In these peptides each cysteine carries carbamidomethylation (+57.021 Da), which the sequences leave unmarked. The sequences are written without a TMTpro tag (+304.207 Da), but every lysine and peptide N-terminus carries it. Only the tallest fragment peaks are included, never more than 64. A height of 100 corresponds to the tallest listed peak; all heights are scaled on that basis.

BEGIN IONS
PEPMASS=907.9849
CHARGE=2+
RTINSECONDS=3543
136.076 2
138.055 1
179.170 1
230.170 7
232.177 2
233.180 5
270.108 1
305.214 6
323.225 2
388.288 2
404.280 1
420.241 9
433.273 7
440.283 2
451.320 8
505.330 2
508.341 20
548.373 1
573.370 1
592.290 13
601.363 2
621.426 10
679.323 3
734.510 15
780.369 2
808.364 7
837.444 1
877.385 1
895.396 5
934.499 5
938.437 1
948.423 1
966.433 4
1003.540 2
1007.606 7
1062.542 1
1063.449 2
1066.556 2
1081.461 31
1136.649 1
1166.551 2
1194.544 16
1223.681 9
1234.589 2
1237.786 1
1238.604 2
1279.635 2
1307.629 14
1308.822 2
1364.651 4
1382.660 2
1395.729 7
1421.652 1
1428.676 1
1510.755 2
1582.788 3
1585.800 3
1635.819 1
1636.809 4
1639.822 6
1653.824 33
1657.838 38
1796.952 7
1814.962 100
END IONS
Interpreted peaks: 451.320: y1 +K, 508.341: y2 +G, 621.426: y3 +L, 734.510: y4 +L, 1007.606: y7 +SAD, 1136.649: y8 +E, 1223.681: y9 +S, 1395.729: y11 +GD, 420.241: b1 +D, 592.290: b3 +GD, 679.323: b4 +S, 808.364: b5 +E, 895.396: b6 +S, 966.433: b7 +A, 1081.461: b8 +D, 1194.544: b9 +L, 1307.629: b10 +L, 1364.651: b11 +G, 877.385: b6-18, 948.423: b7-18, 1063.449: b8-18, 780.369: a5, 938.437: a7, 1166.551: a9, 1279.635: a10, 1814.962: p, 305.214: intact tag
First choice: DGDSESADLLGK (firm, 99%)
Chemical formula: C64[13C]14H129N15[15N]4O29 | Calculated mass: 1813.9555 Da | Matched intensity: 65% | Backbone bonds with an ion: 10 of 11 | From protein: Neuropilin-2 (Nrp2, O35276) | Protein positions: 92-103 | Species: Rattus norvegicus | Residues whose order the peaks leave open: G2-D3

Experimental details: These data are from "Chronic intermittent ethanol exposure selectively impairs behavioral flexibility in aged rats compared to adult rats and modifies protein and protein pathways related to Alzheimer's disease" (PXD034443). The sample was sourced from Rattus norvegicus. Sample details: material: hippocampus; time: aged (70 weeks old at start); tmt mix: ethanol gavage and water gavage rats; fraction: 14. The peptides result from digestion with trypsin. Instrument for these spectra: Q Exactive HF.